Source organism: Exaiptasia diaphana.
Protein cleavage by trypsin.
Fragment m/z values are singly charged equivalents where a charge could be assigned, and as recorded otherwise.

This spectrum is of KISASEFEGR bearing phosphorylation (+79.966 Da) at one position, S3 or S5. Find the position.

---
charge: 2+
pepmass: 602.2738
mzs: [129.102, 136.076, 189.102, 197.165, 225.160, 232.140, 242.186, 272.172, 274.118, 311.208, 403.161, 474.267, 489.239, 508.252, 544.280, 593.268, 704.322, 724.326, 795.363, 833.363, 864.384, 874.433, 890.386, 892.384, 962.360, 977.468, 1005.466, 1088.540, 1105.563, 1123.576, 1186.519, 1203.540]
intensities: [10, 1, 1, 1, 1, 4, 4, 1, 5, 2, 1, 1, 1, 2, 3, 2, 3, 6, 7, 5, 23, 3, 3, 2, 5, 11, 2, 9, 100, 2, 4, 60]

The modification sits at S3, so the peptide is KIS(+79.97)ASEFEGR. When tested against y6 at 724.326 and y7 at 795.363, the placement at S3 holds and the placement at S5 does not.

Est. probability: 0.99
Assigned peaks: {"225.160": "b2-NH3", "232.140": "y2", "242.186": "b2", "311.208": "b3-H3PO4", "489.239": "y9-H3PO4 2+", "508.252": "y4", "593.268": "parent-H2O 2+", "724.326": "y6", "795.363": "y7", "864.384": "y8-H3PO4", "874.433": "b8-H3PO4", "962.360": "y8", "977.468": "y9-H3PO4", "1203.540": "parent"}